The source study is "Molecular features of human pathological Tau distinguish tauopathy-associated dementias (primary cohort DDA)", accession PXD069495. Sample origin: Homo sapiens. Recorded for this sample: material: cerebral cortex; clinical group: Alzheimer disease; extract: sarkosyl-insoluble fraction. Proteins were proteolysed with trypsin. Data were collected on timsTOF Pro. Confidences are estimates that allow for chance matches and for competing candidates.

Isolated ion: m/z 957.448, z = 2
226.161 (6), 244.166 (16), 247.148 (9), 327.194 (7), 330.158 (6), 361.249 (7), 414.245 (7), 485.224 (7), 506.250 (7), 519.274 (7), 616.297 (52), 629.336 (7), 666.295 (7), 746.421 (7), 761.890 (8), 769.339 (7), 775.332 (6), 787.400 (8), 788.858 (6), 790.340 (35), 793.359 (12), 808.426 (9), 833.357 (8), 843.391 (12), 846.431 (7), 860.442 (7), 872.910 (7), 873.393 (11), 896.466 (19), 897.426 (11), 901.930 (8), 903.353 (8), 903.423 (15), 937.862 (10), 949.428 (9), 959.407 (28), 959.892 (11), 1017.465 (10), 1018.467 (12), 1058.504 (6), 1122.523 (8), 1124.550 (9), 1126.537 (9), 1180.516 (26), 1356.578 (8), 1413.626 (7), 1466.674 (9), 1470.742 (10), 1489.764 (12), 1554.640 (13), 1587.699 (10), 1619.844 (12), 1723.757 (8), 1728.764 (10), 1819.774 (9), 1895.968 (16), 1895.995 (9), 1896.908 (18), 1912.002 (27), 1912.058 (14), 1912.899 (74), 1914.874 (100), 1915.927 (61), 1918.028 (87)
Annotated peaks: 616.297 y5; 790.340 y6 +C[Propionamide]; 903.423 y7 +L; 1017.465 y8 +N; 1180.516 y9 +Y; 1554.640 y12 +AEC[Propionamide]; 247.148 b2 +VF; 897.426 b7; 1124.550 b9 +NL; 1018.467 y8 M+1
Peptide: VFLAEC[Propionamide]YNLC[Propionamide]PEQDK
Reliability: 0.99
PTMs: propionamide on C6 and propionamide on C10
Calculated monoisotopic mass: 1912.8699 Da
Backbone bonds with an ion: 7 of 14
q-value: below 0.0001
Order not shown by the fragments: V1-F2, A4-C6, P11-K15